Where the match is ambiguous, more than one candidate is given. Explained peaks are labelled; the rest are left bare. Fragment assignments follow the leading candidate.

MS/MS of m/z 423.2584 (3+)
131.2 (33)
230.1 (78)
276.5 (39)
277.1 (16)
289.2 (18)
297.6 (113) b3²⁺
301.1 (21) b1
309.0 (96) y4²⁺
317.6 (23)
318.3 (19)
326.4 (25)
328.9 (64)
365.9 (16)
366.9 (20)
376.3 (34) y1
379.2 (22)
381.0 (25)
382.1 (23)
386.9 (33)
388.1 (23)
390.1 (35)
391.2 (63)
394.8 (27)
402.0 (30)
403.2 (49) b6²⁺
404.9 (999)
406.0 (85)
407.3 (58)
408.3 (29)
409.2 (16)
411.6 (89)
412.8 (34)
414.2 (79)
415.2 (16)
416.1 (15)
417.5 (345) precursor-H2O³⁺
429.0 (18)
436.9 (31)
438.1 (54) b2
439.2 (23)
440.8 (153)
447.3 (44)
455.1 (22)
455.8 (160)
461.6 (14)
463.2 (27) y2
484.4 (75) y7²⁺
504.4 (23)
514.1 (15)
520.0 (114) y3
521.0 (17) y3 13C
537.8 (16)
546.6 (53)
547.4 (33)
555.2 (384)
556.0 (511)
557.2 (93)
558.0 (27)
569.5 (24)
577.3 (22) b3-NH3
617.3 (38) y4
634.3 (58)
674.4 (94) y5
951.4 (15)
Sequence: (+229.16)-AHRGPGSK(+229.16) (confident)
Monoisotopic mass: 1266.7562 Da
Explained intensity: 23%
Bonds covered: 7 of 7
Protein match: Nardilysin (Nrdc, P47245)
Location: 1085-1092
Taxon: Rattus norvegicus
Neutral mass: 1266.753 Da

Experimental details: The sample was taken from Rattus norvegicus. Recorded for this sample: strain: Han Wistar (RjHan:WI); time: 12 weeks on diet; diet: CDAA and CSAA animals mixed in one TMT plex. Proteolytic enzyme: trypsin. Acquisition details: instrument Orbitrap Fusion Lumos, fragmentation CID. The fragment scans are low resolution (about ±0.5 m/z).